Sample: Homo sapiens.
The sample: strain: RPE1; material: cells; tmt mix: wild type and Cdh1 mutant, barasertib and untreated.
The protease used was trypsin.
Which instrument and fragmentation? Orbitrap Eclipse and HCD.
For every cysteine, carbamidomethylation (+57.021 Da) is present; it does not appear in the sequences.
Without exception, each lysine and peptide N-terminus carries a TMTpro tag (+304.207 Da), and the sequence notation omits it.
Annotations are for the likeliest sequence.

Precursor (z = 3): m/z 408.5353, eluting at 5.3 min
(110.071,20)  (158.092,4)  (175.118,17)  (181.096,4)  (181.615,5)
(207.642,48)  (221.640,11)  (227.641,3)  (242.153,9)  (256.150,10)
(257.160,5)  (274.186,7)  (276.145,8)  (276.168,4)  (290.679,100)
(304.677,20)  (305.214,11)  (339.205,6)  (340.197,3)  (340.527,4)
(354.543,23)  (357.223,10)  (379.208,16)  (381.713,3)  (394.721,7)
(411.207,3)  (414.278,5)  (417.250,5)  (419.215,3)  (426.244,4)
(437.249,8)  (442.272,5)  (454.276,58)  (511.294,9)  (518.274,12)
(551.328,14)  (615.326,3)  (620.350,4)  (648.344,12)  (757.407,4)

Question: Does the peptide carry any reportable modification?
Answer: Yes, the following: phosphorylation on S2 and oxidation on M5.

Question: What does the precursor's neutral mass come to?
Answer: 1222.584 Da, i.e. (m/z − 1.00728) × 3.

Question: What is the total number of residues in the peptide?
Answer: 7 amino acid residues.

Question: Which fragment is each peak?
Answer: imm. H at 110.071, y1-NH3 at 158.092, y1 at 175.118, b1^2 at 221.640, b2-H3PO4^2 at 256.150, y2-NH3 at 257.160, y2 at 274.186, b3-H3PO4^2 at 304.677, cleaved tag at 305.214, y3-CH4SO at 357.223, a1 at 414.278, b1 at 442.272, y4-CH4SO at 454.276, b2-H3PO4 at 511.294, y4 at 518.274, y5-CH4SO at 551.328, y5 at 615.326

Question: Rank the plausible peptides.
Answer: HS[Phospho]PPM[Oxidation]VR (very high)

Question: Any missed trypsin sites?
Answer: Missed sites: 0.

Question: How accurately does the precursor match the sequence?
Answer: m/z calculated: 408.5358. Resulting error: -1.1 ppm.

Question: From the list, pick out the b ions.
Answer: b1.